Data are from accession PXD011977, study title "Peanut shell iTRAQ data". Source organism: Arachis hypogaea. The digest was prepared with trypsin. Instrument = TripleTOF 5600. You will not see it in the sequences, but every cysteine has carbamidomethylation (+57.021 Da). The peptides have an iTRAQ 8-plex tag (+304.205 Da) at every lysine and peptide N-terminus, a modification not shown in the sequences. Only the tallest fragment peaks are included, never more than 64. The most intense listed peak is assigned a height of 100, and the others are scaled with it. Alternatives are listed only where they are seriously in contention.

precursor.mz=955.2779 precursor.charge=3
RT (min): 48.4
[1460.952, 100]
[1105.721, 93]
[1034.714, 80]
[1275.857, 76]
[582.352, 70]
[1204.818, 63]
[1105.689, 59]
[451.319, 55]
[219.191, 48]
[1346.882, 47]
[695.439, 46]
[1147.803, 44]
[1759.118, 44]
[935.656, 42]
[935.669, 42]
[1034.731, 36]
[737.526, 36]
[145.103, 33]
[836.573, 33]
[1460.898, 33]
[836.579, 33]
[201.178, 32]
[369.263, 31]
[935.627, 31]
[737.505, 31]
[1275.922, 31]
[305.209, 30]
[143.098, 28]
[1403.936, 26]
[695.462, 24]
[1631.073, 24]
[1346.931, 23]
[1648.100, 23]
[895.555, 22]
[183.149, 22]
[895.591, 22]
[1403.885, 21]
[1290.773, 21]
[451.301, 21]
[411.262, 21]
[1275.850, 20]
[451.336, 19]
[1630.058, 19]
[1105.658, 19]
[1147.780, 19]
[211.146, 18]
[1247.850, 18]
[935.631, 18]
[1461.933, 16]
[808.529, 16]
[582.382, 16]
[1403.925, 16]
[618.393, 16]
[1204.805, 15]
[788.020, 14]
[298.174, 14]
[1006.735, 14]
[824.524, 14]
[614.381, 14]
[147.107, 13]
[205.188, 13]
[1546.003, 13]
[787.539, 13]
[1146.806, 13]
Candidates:
* KVVVLGAAGGIGQPLSLLMK 0.99
Modifications: only the fixed ones | Formula: C110[13C]21H231N32[15N]3O32S | Theoretical neutral mass: 2862.7861 Da | Error: +9.0 ppm | Bond coverage: 18 of 19 | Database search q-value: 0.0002 | Neutral mass: 2862.812 Da
Peak labels:
[1460.952, 100] b10+
[1105.721, 93] ?
[1034.714, 80] b4+
[1275.857, 76] b7+
[582.352, 70] y2+
[1204.818, 63] b6+
[1105.689, 59] y7+
[451.319, 55] y1+
[219.191, 48] ?
[1346.882, 47] b8+
[695.439, 46] y3+
[1147.803, 44] b5+
[1759.118, 44] b13+
[935.656, 42] b3+
[935.669, 42] ?
[1034.731, 36] ?
[737.526, 36] ?
[145.103, 33] ?
[836.573, 33] ?
[1460.898, 33] y11+
[836.579, 33] b2+
[201.178, 32] ?
[369.263, 31] b1++
[935.627, 31] ?
[737.505, 31] b1+
[1275.922, 31] ?
[305.209, 30] ?
[143.098, 28] ?
[1403.936, 26] ?
[695.462, 24] ?
[1631.073, 24] b12+
[1346.931, 23] ?
[1648.100, 23] ?
[895.555, 22] y5+
[183.149, 22] int PL-CO
[895.591, 22] ?
[1403.885, 21] y10+
[1290.773, 21] y9+
[451.301, 21] ?
[411.262, 21] int PLSL
[1275.850, 20] ?
[451.336, 19] ?
[1630.058, 19] ?
[1105.658, 19] ?
[1147.780, 19] ?
[211.146, 18] int PL
[1247.850, 18] ?
[935.631, 18] ?
[1461.933, 16] ?
[808.529, 16] y4+
[582.382, 16] ?
[1403.925, 16] b9+
[618.393, 16] ?
[1204.805, 15] ?
[788.020, 14] ?
[298.174, 14] int PLS
[1006.735, 14] ?
[824.524, 14] ?
[614.381, 14] ?
[147.107, 13] ?
[205.188, 13] ?
[1546.003, 13] ?
[787.539, 13] ?
[1146.806, 13] ?